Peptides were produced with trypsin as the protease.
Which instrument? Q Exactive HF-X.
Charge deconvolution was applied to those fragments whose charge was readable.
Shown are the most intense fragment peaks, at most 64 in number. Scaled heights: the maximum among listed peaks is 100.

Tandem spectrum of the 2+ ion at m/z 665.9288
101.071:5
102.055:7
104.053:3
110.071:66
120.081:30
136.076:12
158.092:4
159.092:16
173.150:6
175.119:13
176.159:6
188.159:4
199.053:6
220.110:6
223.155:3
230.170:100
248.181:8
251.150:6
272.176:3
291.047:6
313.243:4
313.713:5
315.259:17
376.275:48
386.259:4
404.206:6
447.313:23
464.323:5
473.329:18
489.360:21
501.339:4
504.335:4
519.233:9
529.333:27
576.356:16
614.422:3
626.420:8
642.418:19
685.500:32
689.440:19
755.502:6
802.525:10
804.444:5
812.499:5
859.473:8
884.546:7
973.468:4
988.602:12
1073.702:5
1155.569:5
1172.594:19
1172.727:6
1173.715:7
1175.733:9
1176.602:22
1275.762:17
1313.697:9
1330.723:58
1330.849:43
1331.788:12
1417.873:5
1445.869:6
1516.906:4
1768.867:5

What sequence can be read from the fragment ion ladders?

The uncharged mass of the precursor at m/z 665.9288 (2+) is 1329.843 Da.

y series (read from the C-terminus; start 19.018, water plus a proton):
y1 376.275: +357.257 = K(+229.16)
y2 447.313: +71.038 = A
y3 576.356: +129.043 = E
y4 689.440: +113.084 = L/I
y5 802.525: +113.085 = L/I
y6 988.602: +186.077 = W
From the last y ion to the intact peptide (MH+): 342.25 = L/I with the terminal +229.16

Reading the b ions from the N-terminus, with a proton (1.007) as the start:
b2 529.333: +528.326 = a gap that fits L/I + W, after taking off the terminal +229.16 (order open)
b3 642.418: +113.085 = L/I
b4 755.502: +113.084 = L/I
b5 884.546: +129.044 = E
Gap between the last b ion and the whole peptide (MH+, less water): 428.29 = a gap that fits A + K(+229.16) (order open)

Match = [+229.1629]-LWIIEAK[+229.1629], mass (calc.) = 1329.843 Da. The masses do not tell L from I, so that choice is not read from the ladders.

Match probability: 99%
Assigned peaks:
102.06: immonium E
159.09: immonium W
230.17: intact tag
315.26: a1
376.28: y1
447.31: y2
501.34: a2
529.33: b2
576.36: y3
614.42: a3
642.42: b3
689.44: y4
755.50: b4
802.53: y5
884.55: b5
988.60: y6
1330.85: precursor